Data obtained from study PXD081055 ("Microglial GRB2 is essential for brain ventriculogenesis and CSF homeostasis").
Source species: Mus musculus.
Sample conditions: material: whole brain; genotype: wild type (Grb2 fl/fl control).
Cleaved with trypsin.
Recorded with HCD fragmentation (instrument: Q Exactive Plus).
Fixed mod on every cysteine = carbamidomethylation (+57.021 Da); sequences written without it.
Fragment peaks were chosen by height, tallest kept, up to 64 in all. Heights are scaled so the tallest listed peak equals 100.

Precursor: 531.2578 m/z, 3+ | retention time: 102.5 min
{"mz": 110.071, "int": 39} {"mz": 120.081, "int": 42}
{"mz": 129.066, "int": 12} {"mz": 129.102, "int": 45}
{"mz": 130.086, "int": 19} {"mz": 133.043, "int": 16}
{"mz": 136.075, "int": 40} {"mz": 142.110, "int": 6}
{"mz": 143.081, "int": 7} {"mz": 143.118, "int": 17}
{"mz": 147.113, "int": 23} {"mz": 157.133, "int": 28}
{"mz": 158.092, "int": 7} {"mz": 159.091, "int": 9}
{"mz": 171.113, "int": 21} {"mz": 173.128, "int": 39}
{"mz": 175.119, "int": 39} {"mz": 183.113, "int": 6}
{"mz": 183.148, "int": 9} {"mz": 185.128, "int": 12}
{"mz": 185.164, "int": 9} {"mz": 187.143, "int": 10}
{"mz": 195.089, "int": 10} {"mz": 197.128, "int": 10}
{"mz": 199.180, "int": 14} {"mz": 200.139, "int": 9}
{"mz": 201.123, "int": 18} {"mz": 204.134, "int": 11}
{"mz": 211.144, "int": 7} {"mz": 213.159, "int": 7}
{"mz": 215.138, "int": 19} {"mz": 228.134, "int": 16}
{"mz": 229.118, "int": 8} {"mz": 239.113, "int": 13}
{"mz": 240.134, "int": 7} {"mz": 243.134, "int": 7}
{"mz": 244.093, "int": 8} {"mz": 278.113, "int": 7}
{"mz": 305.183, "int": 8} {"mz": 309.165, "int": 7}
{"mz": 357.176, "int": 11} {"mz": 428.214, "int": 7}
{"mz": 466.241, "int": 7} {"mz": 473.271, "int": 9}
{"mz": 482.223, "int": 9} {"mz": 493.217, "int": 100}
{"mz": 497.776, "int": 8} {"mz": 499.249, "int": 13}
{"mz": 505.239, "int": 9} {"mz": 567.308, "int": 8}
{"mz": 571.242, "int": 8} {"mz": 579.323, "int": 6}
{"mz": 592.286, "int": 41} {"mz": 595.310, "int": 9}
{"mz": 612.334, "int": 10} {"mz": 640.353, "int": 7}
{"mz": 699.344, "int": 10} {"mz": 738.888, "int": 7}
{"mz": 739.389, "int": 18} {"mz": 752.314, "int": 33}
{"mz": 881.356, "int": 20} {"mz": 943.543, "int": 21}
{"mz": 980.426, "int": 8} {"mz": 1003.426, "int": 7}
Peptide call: AALNELVECVGCTR - 0.99
Chemical formula: C64H110N20O23S2
Calculated monoisotopic mass: 1590.7494 Da
Matched intensity: 32%
Bond coverage: 8 of 13
Source protein: Serine/threonine-protein phosphatase 2A 56 kDa regulatory subunit beta isoform (Ppp2r5b, Q6PD28)
Position in protein: 105-118
Observed mass: 1590.752 Da
Peaks accounted for:
{"mz": 110.071, "int": 39}(unknown) {"mz": 120.081, "int": 42}(unknown)
{"mz": 129.066, "int": 12}(unknown) {"mz": 129.102, "int": 45}(unknown)
{"mz": 130.086, "int": 19}(unknown) {"mz": 133.043, "int": 16}(imm(C(cam)))
{"mz": 136.075, "int": 40}(unknown) {"mz": 142.110, "int": 6}(unknown)
{"mz": 143.081, "int": 7}(b2) {"mz": 143.118, "int": 17}(unknown)
{"mz": 147.113, "int": 23}(unknown) {"mz": 157.133, "int": 28}(unknown)
{"mz": 158.092, "int": 7}(y1-NH3) {"mz": 159.091, "int": 9}(unknown)
{"mz": 171.113, "int": 21}(unknown) {"mz": 173.128, "int": 39}(unknown)
{"mz": 175.119, "int": 39}(y1) {"mz": 183.113, "int": 6}(unknown)
{"mz": 183.148, "int": 9}(unknown) {"mz": 185.128, "int": 12}(unknown)
{"mz": 185.164, "int": 9}(unknown) {"mz": 187.143, "int": 10}(unknown)
{"mz": 195.089, "int": 10}(unknown) {"mz": 197.128, "int": 10}(unknown)
{"mz": 199.180, "int": 14}(unknown) {"mz": 200.139, "int": 9}(unknown)
{"mz": 201.123, "int": 18}(unknown) {"mz": 204.134, "int": 11}(unknown)
{"mz": 211.144, "int": 7}(unknown) {"mz": 213.159, "int": 7}(unknown)
{"mz": 215.138, "int": 19}(unknown) {"mz": 228.134, "int": 16}(unknown)
{"mz": 229.118, "int": 8}(unknown) {"mz": 239.113, "int": 13}(unknown)
{"mz": 240.134, "int": 7}(unknown) {"mz": 243.134, "int": 7}(unknown)
{"mz": 244.093, "int": 8}(unknown) {"mz": 278.113, "int": 7}(unknown)
{"mz": 305.183, "int": 8}(unknown) {"mz": 309.165, "int": 7}(unknown)
{"mz": 357.176, "int": 11}(int LNE) {"mz": 428.214, "int": 7}(int ALNE)
{"mz": 466.241, "int": 7}(unknown) {"mz": 473.271, "int": 9}(unknown)
{"mz": 482.223, "int": 9}(b5-NH3) {"mz": 493.217, "int": 100}(y4)
{"mz": 497.776, "int": 8}(unknown) {"mz": 499.249, "int": 13}(b5)
{"mz": 505.239, "int": 9}(unknown) {"mz": 567.308, "int": 8}(unknown)
{"mz": 571.242, "int": 8}(unknown) {"mz": 579.323, "int": 6}(unknown)
{"mz": 592.286, "int": 41}(y5) {"mz": 595.310, "int": 9}(b6-NH3)
{"mz": 612.334, "int": 10}(b6) {"mz": 640.353, "int": 7}(unknown)
{"mz": 699.344, "int": 10}(unknown) {"mz": 738.888, "int": 7}(unknown)
{"mz": 739.389, "int": 18}(unknown) {"mz": 752.314, "int": 33}(y6)
{"mz": 881.356, "int": 20}(y7) {"mz": 943.543, "int": 21}(unknown)
{"mz": 980.426, "int": 8}(y8) {"mz": 1003.426, "int": 7}(unknown)